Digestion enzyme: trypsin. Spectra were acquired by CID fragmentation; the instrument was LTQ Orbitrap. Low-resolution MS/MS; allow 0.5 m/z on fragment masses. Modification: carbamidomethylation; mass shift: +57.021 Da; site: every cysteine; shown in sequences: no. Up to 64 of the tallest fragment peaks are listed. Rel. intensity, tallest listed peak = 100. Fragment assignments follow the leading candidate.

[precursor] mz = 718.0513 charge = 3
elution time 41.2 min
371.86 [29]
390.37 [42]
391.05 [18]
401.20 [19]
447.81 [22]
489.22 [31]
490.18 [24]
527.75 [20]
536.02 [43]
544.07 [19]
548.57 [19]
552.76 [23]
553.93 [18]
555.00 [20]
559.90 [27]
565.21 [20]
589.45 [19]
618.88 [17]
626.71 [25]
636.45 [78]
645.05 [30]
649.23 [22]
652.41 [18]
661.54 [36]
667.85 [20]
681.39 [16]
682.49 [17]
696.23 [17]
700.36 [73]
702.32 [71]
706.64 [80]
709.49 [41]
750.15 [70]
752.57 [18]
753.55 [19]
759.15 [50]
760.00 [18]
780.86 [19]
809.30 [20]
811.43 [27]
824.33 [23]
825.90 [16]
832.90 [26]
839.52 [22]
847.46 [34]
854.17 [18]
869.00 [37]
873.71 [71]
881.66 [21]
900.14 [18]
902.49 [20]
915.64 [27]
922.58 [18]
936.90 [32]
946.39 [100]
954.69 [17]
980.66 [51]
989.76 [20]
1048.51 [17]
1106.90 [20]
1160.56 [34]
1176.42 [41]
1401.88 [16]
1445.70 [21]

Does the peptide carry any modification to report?
No reportable modification.

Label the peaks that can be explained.
946.39 b17++, 636.45 y5, 702.32 b13++, 750.15 b14-H2O++ or y6, 980.66 b18-H2O++, 759.15 b14++, 390.37 y3, 489.22 y4, 645.05 b12++, 915.64 b9, 832.90 b15++, 989.76 b18++, 854.17 y15++, 1048.51 y18++

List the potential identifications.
{"GFIKPGLTTMEINNFVQSR": "99%"}